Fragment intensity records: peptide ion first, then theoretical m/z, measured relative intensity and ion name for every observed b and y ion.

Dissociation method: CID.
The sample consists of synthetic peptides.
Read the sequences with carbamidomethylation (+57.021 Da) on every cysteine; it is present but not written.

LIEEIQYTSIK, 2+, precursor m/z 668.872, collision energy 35
227.175 14 b(2)
260.197 2 y(2)
347.229 22 y(3)
356.218 7 b(3)
426.745 2 y(7) 2+
448.277 23 y(4)
485.261 19 b(4)
555.787 14 y(9) 2+
598.345 22 b(5)
611.340 36 y(5)
612.330 16 y(10) 2+
726.403 12 b(6)
739.398 51 y(6)
852.483 28 y(7)
889.467 14 b(7)
981.525 32 y(8)
990.514 17 b(8)
1077.546 2 b(9)
1110.568 100 y(9)
1190.630 3 b(10)
1223.652 1 y(10)

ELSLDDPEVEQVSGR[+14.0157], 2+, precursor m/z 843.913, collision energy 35
330.166 2 b(3)
333.188 12 y(3)
432.257 10 y(4)
507.764 7 y(9) 2+
558.277 5 b(5)
560.315 16 y(5)
565.278 2 y(10) 2+
622.791 1 y(11) 2+
673.304 16 b(6)
679.333 7 y(12) 2+
689.358 39 y(6)
722.849 29 y(13) 2+
779.391 1 y(14) 2+
788.426 11 y(7)
899.399 4 b(8)
917.469 4 y(8)
998.468 11 b(9)
1014.521 100 y(9)
1127.510 5 b(10)
1129.548 37 y(10)
1244.575 30 y(11)
1255.569 3 b(11)
1354.637 7 b(12)
1357.659 6 y(12)
1441.669 2 b(13)
1444.691 4 y(13)

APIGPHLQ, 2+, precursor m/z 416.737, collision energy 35
147.076 5 y(1)
169.097 15 b(2)
260.160 6 y(2)
282.181 11 b(3)
332.692 22 y(6) 2+
339.203 8 b(4)
381.219 100 y(7) 2+
397.219 2 y(3)
494.272 14 y(4)
551.294 54 y(5)
573.314 6 b(6)
664.378 45 y(6)
686.398 12 b(7)
761.430 2 y(7)

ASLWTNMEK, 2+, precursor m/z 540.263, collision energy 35
159.076 3 b(2)
272.160 6 b(3)
276.155 3 y(2)
404.687 2 y(6) 2+
407.196 4 y(3)
458.240 20 b(4)
461.229 83 y(7) 2+
504.745 9 y(8) 2+
521.239 16 y(4)
559.287 4 b(5)
622.286 67 y(5)
673.330 2 b(6)
804.371 3 b(7)
808.366 100 y(6)
921.450 23 y(7)
933.413 5 b(8)
1008.482 2 y(8)

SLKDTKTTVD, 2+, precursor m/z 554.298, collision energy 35
201.123 11 b(2)
233.113 6 y(2)
329.218 3 b(3)
334.161 1 y(3)
387.721 6 b(7) 2+
435.209 5 y(4)
438.245 5 b(8) 2+
444.245 18 b(4)
454.240 100 y(8) 2+
487.779 36 b(9) 2+
545.293 77 b(5)
563.304 6 y(5)
664.351 22 y(6)
673.388 13 b(6)
774.436 53 b(7)
779.378 55 y(7)
875.483 11 b(8)
907.473 23 y(8)
974.552 2 b(9)

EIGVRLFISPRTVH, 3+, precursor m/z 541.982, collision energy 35
156.077 4 y(1)
243.134 3 b(2)
305.177 7 y(5) 2+
348.693 8 y(6) 2+
356.193 1 y(3)
399.224 4 b(4)
405.235 5 y(7) 2+
464.784 1 b(8) 2+
512.294 4 y(4)
609.347 22 y(5)
613.362 4 y(10) 2+
662.896 4 y(11) 2+
668.409 7 b(6)
685.401 5 b(12) 2+
691.407 100 y(12) 2+
696.379 26 y(6)
734.935 68 b(13) 2+
747.949 5 y(13) 2+
809.463 8 y(7)
815.477 5 b(7)
928.561 3 b(8)

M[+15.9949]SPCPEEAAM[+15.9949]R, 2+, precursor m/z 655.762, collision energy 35
235.075 6 b(2)
332.127 2 b(3)
393.191 2 y(3)
410.187 1 y(7) 2+
464.229 5 y(4)
492.158 7 b(4)
538.729 100 y(9) 2+
582.245 2 y(10) 2+
589.211 9 b(5)
593.271 7 y(5)
718.253 1 b(6)
722.314 1 y(6)
819.367 27 y(7)
847.296 3 b(7)
918.333 2 b(8)
979.397 2 y(8)
989.370 6 b(9)
1076.450 21 y(9)
1136.406 3 b(10)
1163.482 1 y(10)

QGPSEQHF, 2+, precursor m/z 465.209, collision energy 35
166.086 31 y(1)
186.087 12 b(2)
303.145 26 y(2)
324.143 4 y(5) 2+
370.172 2 b(4)
372.669 100 y(6) 2+
382.670 31 b(7) 2+
401.180 5 y(7) 2+
431.204 94 y(3)
499.215 5 b(5)
560.246 60 y(4)
627.273 1 b(6)
647.278 16 y(5)
744.331 25 y(6)
764.332 46 b(7)
801.353 4 y(7)

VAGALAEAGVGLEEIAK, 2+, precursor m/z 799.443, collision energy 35
299.171 3 b(4)
331.234 3 y(3)
412.255 11 b(5)
460.277 12 y(4)
483.293 12 b(6)
589.319 17 y(5)
612.335 19 b(7)
650.361 2 y(13) 2+
683.372 37 b(8)
702.403 15 y(6)
714.391 3 y(15) 2+
740.394 19 b(9)
749.909 2 y(16) 2+
759.425 100 y(7)
839.462 49 b(10)
858.493 22 y(8)
896.484 11 b(11)
915.515 88 y(9)
986.552 55 y(10)
1009.568 12 b(12)
1115.594 44 y(11)
1138.610 11 b(13)
1186.631 45 y(12)
1267.653 6 b(14)
1299.715 11 y(13)
1380.737 10 b(15)
1427.774 1 y(15)
1451.774 7 b(16)

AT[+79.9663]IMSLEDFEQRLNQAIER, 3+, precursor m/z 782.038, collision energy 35
366.142 3 b(3)
417.246 1 y(3)
422.238 2 y(7) 2+
488.283 3 y(4)
497.183 3 b(4)
500.288 6 y(8) 2+
564.318 6 y(9) 2+
584.215 1 b(5)
616.341 5 y(5)
628.839 4 y(10) 2+
697.299 10 b(6)
702.373 16 y(11) 2+
730.384 10 y(6)
751.323 8 b(12) 2+
759.887 22 y(12) 2+
807.865 1 b(13) 2+
824.408 54 y(13) 2+
826.342 2 b(7)
843.468 4 y(7)
864.887 2 b(14) 2+
880.950 14 y(14) 2+
924.466 87 y(15) 2+
928.916 1 b(15) 2+
941.369 2 b(8)
989.986 100 y(16) 2+
1046.528 24 y(17) 2+
1085.498 4 b(18) 2+
1088.437 4 b(9)

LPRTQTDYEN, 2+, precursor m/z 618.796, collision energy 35
262.103 8 y(2)
349.203 4 b(6) 2+
367.245 9 b(3)
406.717 5 b(7) 2+
425.167 13 y(3)
468.293 3 b(4)
488.248 16 b(8) 2+
513.728 2 y(8) 2+
540.194 9 y(4)
552.770 100 b(9) 2+
562.254 27 y(9) 2+
596.352 49 b(5)
641.241 7 y(5)
697.399 13 b(6)
769.300 2 y(6)
812.426 41 b(7)
870.348 7 y(7)
975.489 45 b(8)
1026.449 4 y(8)
1104.532 49 b(9)
1123.501 2 y(9)

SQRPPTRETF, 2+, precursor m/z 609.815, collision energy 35
216.098 6 b(2)
267.134 5 y(2)
372.199 34 b(3)
412.230 11 b(7) 2+
424.219 8 y(7) 2+
469.252 1 b(4)
476.752 14 b(8) 2+
502.270 8 y(8) 2+
527.275 11 b(9) 2+
552.278 3 y(4)
566.305 4 b(5)
653.325 1 y(5)
667.352 3 b(6)
750.378 5 y(6)
847.431 100 y(7)

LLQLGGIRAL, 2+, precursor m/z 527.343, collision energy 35
203.139 6 y(2)
227.175 18 b(2)
265.176 1 y(5) 2+
293.687 2 y(6) 2+
350.229 1 y(7) 2+
355.234 51 b(3)
359.240 32 y(3)
414.259 47 y(8) 2+
426.277 16 b(8) 2+
461.795 37 b(9) 2+
468.318 47 b(4)
470.801 15 y(9) 2+
472.324 12 y(4)
582.361 7 b(6)
586.367 100 y(6)
695.445 16 b(7)
699.451 59 y(7)
827.510 35 y(8)
851.546 19 b(8)
922.583 5 b(9)
940.594 2 y(9)

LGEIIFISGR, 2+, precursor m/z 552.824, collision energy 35
171.113 3 b(2)
232.140 10 y(2)
300.155 21 b(3)
319.172 31 y(3)
413.239 33 b(4)
432.257 30 y(4)
467.771 4 y(8) 2+
496.282 1 y(9) 2+
526.324 40 b(5)
579.325 100 y(5)
673.392 21 b(6)
692.409 67 y(6)
786.476 19 b(7)
805.493 17 y(7)
873.508 10 b(8)
934.536 4 y(8)
991.557 4 y(9)